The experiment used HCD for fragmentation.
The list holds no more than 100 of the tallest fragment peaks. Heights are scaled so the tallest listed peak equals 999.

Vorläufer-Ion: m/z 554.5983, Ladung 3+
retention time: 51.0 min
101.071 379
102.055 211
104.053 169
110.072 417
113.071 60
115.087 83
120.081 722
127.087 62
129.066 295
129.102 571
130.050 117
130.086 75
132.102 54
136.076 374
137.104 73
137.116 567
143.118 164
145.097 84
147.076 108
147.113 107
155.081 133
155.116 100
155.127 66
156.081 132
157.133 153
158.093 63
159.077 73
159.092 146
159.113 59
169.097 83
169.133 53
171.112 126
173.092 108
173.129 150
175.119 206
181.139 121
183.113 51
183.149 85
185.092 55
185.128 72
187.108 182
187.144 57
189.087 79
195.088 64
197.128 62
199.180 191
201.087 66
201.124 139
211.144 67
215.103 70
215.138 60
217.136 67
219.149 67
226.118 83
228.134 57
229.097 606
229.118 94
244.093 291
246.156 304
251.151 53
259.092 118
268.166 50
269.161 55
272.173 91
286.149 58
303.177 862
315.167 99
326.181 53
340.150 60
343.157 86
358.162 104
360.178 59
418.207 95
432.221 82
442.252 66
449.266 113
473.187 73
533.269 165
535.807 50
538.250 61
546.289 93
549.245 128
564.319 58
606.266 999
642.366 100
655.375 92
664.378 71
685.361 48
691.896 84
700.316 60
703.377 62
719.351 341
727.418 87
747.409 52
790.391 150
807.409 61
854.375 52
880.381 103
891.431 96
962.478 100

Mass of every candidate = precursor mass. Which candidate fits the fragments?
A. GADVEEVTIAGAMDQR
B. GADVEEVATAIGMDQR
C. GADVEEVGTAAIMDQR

Chosen: B (GADVEEVATAIGMDQR). b and y ion matches: 9 for A, 14 for B and 9 for C.

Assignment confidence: 0.99
Peak identities: 101.07 is a2; 102.06 is immonium E; 104.05 is immonium M; 129.07 is b2; 158.09 is y1-NH3; 175.12 is y1; 244.09 is b3; 286.15 is y2-NH3; 303.18 is y2; 315.17 is a4; 340.15 is internal-VEE-H2O; 343.16 is b4; 358.16 is internal-VEE; 360.18 is y6++; 418.21 is y3; 473.19 is internal-DVEE; 549.25 is y4; 606.27 is y5; 700.32 is b7; 719.35 is y6; 790.39 is y7; 891.43 is y8; 962.48 is y9